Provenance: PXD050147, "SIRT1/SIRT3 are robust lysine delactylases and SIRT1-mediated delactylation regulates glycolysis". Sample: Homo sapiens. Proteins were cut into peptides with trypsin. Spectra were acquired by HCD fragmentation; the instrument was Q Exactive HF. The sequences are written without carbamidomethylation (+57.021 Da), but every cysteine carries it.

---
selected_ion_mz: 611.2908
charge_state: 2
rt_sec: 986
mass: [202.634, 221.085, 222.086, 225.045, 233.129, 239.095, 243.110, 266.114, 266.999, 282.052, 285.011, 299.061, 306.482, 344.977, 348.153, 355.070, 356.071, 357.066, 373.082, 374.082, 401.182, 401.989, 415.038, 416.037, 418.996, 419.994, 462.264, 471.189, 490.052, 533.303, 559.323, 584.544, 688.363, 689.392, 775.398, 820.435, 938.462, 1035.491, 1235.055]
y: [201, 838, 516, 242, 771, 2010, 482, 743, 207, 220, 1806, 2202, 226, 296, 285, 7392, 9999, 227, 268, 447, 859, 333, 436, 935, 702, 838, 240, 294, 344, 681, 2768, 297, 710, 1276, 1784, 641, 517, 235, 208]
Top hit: EGPYSEPSK[+72.0211]R
P(correct): 85%
Theoretical neutral mass: 1220.5673 Da
Explained intensity: 16%
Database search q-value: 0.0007
Source protein: PALM2-AKAP2 fusion protein (PALM2AKAP2, Q9Y2D5)
Protein positions: 646-655
Measured neutral mass: 1220.567 Da
Fragment matches: b3-H2O (266.11), y3 (462.26), y4 (559.32), y5 (688.36), y6 (775.40), y7 (938.46)